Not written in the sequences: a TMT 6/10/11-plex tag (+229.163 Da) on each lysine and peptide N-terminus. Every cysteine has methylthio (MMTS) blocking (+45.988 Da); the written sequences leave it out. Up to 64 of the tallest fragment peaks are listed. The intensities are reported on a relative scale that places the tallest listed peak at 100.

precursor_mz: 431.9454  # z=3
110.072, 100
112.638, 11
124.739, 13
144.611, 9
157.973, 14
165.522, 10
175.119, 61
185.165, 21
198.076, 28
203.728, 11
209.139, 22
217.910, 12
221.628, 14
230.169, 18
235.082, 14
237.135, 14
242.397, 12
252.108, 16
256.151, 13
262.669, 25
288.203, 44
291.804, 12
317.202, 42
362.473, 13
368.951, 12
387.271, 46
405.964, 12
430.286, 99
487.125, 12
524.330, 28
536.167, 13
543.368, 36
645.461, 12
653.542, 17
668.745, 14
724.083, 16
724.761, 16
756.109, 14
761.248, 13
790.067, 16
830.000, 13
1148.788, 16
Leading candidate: SIILNHVIR
Assignment confidence: 99%
Monoisotopic mass: 1292.8131 Da | Precursor error: +0.9 ppm | Explained intensity: 58% | Protein: Engulfment and cell motility 2 (ELMO2, A0A5F9CXJ8) | Residues: 277-285 | Species: Oryctolagus cuniculus
What each peak is:
175.119	y1 +R
288.203	y2 +I
387.271	y3 +V
524.330	y4 +H
262.669	y4^2
317.202	b1 +S
430.286	b2 +I
543.368	b3 +I
209.139	HV-CO internal
237.135	HV internal
252.108	NH internal
110.072	Imm-H
230.169	whole tag

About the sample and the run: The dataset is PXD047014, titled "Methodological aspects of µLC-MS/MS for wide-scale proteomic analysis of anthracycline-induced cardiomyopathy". The origin of the sample is Oryctolagus cuniculus. Sample details: strain: New Zealand White; material: left ventricular myocardium; tmt channels: daunorubicin-treated and saline control, 3 animals each. Protease: trypsin. Fragmentation: HCD; instrument: Q Exactive.